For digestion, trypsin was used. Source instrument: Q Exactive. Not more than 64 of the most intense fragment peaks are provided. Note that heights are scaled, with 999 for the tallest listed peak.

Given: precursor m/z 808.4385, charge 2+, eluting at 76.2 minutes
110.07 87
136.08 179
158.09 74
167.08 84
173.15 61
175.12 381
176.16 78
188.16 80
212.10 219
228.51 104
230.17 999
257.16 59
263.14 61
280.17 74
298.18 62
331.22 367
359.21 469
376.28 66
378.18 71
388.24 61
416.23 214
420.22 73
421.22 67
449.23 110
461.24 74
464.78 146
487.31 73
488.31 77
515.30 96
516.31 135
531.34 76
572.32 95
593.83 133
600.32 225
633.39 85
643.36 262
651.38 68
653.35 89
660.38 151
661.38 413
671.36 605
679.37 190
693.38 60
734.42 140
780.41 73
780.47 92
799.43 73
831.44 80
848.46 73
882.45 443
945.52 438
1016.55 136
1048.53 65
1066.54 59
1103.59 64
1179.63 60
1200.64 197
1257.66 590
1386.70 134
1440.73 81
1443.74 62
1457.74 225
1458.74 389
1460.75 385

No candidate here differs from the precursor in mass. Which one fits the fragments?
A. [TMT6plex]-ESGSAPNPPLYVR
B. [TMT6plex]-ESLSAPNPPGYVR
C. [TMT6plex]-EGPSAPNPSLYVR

C, [TMT6plex]-EGPSAPNPSLYVR.

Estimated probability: 99%
Peak assignments: y1 at 175.12 | y6 at 734.42 | y7 at 848.46 | y8 at 945.52 | y9 at 1016.55 | y10 at 1103.59 | y11 at 1200.64 | y12 at 1257.66 | b1 at 359.21 | b2 at 416.23 | b4 at 600.32 | b5 at 671.36 | b7 at 882.45 | b9 at 1066.54 | b10 at 1179.63 | y1-NH3 at 158.09 | y2-NH3 at 257.16 | y3-NH3 at 420.22 | y7-NH3 at 831.44 | b5-H2O at 653.35 | b9-H2O at 1048.53 | a1 at 331.22 | a2 at 388.24 | a4 at 572.32 | a5 at 643.36 | precursor-H2O++ at 799.43 | PN internal at 212.10 | YV internal at 263.14 | PSL-H2O internal at 280.17 | PSL internal at 298.18 | PSLY internal at 461.24 | imm Y at 136.08 | tag ion at 230.17